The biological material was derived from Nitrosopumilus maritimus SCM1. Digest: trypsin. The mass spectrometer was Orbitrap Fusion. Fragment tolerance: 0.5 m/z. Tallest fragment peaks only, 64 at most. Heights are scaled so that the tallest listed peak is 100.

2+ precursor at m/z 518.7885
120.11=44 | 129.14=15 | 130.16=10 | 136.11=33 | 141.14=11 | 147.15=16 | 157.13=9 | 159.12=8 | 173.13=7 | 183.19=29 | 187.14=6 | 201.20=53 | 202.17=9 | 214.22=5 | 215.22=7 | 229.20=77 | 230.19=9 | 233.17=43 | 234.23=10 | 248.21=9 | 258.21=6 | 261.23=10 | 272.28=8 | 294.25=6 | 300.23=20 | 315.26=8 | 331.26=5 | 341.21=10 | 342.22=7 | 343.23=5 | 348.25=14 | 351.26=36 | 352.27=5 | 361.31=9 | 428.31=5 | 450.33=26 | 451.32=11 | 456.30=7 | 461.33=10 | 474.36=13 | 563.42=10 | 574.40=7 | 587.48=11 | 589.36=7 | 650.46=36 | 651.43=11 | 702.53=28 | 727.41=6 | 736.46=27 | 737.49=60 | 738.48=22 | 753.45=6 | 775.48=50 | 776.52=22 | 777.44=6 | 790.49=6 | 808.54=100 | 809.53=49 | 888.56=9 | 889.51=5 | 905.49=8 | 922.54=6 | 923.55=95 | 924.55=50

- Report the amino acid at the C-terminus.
  Residue: lysine (K).

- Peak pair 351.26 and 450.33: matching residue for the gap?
  The difference is 99.07, which corresponds to valine (V), residue mass 99.07.

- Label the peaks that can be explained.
  147.15 is y1+, 294.25 is y2+, 351.26 is y3+, 450.33 is y4+, 563.42 is y5+, 650.46 is y6+, 737.49 is y7+, 808.54 is y8+, 923.55 is y9+, 229.20 is b2+, 300.23 is b3+, 474.36 is b5+, 587.48 is b6+, 129.14 is y1-H2O+, 790.49 is y8-H2O+, 905.49 is y9-H2O+, 456.30 is b5-H2O+, 201.20 is a2+, 272.28 is a3+, 120.11 is imm(F), 352.27 is y3+ iso1, 651.43 is y6+ iso1, 738.48 is y7+ iso1, 809.53 is y8+ iso1, 924.55 is y9+ iso1

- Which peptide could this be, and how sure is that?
  LDASSIVGFK (secure)

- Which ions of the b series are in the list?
  b2, b3, b5 and b6.

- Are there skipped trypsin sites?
  No.